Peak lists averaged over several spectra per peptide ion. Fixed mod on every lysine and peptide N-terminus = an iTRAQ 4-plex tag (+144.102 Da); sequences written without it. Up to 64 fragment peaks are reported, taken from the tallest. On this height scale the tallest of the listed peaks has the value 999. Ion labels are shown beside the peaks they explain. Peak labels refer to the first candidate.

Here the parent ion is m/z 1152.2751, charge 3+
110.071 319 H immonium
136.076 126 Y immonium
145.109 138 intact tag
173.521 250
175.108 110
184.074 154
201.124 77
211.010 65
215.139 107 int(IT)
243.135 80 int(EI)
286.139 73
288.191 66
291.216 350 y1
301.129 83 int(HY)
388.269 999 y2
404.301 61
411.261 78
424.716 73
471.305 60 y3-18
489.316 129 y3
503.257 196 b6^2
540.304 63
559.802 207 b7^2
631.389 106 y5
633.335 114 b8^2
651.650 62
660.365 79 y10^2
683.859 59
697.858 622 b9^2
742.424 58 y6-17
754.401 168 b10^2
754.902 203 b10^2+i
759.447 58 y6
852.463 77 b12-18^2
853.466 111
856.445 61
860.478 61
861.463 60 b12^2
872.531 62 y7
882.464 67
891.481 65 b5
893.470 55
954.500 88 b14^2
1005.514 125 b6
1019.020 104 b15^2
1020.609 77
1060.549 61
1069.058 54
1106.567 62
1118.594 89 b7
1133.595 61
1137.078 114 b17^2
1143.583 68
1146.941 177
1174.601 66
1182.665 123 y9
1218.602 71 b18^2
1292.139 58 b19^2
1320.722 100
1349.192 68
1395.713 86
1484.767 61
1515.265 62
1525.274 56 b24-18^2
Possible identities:
1. KSEEENLFEIITADEVHYFLQAATPK [confident, 99%]
PTMs: only the fixed ones
Chemical formula: C149[13C]9H244N35[15N]3O48
Matched intensity: 68%

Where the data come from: The biological material was derived from Plasmodium falciparum. Ion dissociation was performed by HCD.